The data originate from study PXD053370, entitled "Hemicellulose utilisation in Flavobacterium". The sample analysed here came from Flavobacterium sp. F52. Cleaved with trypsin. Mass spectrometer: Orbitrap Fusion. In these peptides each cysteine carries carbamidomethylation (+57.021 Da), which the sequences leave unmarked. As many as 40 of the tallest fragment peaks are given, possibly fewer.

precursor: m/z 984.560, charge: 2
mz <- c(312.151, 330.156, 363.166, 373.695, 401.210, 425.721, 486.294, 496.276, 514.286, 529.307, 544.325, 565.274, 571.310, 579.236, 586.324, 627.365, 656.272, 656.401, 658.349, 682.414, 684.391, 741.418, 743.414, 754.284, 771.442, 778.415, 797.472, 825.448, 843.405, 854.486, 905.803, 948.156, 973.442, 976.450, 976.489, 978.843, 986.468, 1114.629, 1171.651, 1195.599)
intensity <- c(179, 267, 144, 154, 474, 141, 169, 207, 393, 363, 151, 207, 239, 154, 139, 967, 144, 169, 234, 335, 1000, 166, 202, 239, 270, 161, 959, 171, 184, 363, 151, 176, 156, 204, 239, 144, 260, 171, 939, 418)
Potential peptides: {"LSEIAIGIGPFVIEPAVSR": 0.45, "LSELAIGIGPFVIEPAVSR": 0.45}
The sequence fits with Ile and with Leu.
Ions assigned for the first candidate:
ion	m/z
b3-H2O	312.151
b5-H2O	496.276
b5	514.286
y5	529.307
y11++	586.324
b6	627.365
y6	658.349
b7	684.391
y7	771.442
b8	797.472
b9	854.486
y10	1114.629
y11	1171.651